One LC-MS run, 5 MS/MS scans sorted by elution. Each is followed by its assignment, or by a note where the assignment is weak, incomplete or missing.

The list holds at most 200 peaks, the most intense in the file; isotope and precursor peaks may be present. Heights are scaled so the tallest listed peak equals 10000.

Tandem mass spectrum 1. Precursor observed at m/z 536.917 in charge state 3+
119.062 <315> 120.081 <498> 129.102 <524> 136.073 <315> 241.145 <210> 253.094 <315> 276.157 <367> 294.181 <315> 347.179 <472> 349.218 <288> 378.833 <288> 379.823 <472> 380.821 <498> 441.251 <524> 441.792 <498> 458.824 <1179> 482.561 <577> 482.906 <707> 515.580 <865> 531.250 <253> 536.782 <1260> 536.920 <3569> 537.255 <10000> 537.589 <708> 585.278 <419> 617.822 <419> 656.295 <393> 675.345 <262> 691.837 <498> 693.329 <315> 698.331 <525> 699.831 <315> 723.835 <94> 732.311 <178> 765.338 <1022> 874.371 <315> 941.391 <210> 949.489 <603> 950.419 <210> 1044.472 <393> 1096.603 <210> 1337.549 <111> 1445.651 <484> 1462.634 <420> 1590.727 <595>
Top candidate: YPDHM[Oxidation]KQHDFFK (moderate)
Marked peaks:
ion	m/z
imm F	120.081
y1-H2O	129.102
y2	294.181
y3	441.251
y11+++	482.561
p-CH4SO+++	515.580
y5	693.329
y7	949.489
y11	1445.651
b11	1462.634

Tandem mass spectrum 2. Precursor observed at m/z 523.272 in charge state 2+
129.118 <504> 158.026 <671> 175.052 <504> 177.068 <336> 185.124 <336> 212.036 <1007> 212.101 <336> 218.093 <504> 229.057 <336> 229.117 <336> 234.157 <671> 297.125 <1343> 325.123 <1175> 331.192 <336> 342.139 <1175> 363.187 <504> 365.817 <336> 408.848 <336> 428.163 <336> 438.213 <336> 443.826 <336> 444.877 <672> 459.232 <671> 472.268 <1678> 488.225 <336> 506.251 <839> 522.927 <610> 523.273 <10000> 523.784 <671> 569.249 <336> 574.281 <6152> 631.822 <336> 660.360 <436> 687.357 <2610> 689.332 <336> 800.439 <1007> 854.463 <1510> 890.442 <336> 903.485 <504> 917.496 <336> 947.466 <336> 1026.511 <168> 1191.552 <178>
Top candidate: unknown

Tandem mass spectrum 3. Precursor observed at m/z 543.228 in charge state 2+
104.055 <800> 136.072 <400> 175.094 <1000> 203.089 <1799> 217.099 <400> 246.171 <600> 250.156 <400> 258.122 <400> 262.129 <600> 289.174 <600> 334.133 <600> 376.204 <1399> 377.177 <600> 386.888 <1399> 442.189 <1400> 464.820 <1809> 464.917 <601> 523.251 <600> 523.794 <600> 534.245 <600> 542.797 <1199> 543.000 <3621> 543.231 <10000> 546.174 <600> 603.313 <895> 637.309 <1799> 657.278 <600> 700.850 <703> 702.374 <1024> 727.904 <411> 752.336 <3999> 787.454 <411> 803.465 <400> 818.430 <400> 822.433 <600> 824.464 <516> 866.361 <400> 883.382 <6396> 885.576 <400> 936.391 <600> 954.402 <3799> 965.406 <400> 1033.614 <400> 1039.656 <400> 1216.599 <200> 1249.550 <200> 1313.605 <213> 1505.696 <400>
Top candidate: MAMDNFSNR (strong)
Marked peaks:
ion	m/z
imm M	104.055
b2	203.089
b3	334.133
y7++	442.189
p++	543.231
b5-NH3	546.174
y5	637.309
y6	752.336
y7-NH3	866.361
y7	883.382
y8-H2O	936.391
y8	954.402

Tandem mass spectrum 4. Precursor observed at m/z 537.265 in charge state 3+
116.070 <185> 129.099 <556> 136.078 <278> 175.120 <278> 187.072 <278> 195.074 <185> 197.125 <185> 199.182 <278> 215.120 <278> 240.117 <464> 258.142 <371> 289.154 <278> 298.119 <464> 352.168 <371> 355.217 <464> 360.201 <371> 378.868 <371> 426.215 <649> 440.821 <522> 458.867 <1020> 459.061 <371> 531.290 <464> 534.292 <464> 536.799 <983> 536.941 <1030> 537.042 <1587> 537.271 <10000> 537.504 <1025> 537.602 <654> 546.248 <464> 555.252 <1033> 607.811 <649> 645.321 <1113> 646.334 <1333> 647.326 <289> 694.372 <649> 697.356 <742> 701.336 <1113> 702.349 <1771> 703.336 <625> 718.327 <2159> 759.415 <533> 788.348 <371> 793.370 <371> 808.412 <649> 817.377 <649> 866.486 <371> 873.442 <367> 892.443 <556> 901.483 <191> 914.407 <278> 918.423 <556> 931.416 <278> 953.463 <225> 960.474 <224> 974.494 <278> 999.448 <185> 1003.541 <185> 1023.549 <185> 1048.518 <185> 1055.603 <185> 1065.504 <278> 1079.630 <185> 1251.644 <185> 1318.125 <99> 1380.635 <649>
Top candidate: TKEWFTVYEHNR (weak)
Marked peaks:
ion	m/z
imm Y	136.078
y1	175.120
y3	426.215
y4	555.252
y5	718.327
b6	793.370
y6	817.377
b7	892.443
y7	918.423
y8	1065.504
y10	1380.635

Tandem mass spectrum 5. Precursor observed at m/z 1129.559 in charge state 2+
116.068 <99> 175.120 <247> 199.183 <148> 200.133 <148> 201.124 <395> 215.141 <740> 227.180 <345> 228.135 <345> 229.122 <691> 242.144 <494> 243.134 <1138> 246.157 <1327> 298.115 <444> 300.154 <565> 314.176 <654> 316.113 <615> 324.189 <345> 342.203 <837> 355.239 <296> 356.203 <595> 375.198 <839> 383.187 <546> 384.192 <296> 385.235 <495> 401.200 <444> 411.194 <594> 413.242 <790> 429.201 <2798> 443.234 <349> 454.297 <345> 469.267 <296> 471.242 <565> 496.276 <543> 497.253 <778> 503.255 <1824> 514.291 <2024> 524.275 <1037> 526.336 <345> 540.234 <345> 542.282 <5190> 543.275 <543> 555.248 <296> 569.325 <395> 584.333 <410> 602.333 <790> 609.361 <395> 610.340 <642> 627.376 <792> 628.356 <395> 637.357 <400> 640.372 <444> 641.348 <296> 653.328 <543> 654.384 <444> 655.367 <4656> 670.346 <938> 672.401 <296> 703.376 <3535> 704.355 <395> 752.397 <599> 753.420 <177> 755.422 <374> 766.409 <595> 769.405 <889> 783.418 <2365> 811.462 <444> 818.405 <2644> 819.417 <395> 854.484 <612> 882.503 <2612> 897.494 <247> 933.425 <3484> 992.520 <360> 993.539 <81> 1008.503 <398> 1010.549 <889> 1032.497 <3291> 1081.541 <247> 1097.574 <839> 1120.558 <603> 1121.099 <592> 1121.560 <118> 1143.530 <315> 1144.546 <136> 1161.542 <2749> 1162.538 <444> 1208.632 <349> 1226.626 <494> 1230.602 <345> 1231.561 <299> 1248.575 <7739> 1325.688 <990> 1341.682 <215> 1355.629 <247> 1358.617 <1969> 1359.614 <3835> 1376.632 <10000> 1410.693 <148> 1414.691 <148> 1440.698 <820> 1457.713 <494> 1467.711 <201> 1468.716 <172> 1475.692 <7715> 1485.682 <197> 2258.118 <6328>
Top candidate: LEADLIQVQSEVDDTVQEAR (very strong)
Marked peaks:
ion	m/z
y1	175.120
internal TV	201.124
a2	215.141
internal QV	228.135
b2	243.134
y2	246.157
internal ADL	300.154
b3	314.176
internal EAD	316.113
internal DLI	342.203
y3	375.198
a4	401.200
b4-H2O	411.194
internal ADLI	413.242
b4	429.201
y4	503.255
a5	514.291
b5-H2O	524.275
b5	542.282
y5	602.333
a6	627.376
b6-H2O	637.357
b6	655.367
y6	703.376
b7-NH3	766.409
b7	783.418
y7	818.405
b8	882.503
y8	933.425
b9-NH3	993.539
y18++	1008.503
b9	1010.549
y9	1032.497
b10	1097.574
p-H2O++	1120.558
y10-H2O	1143.530
y10	1161.542
y10 iso1	1162.538
b11-H2O	1208.632
b11	1226.626
y11-NH3	1231.561
y11	1248.575
b12	1325.688
y12-H2O	1358.617
y12-NH3	1359.614
y12	1376.632
b13	1440.698
y13-H2O	1457.713
y13	1475.692
p	2258.118

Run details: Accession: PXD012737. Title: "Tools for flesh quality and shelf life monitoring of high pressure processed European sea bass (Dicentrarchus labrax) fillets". The origin of the sample is Dicentrarchus labrax. Sample conditions: run type: pooled QC. The digest was prepared with trypsin. Run on TripleTOF 5600.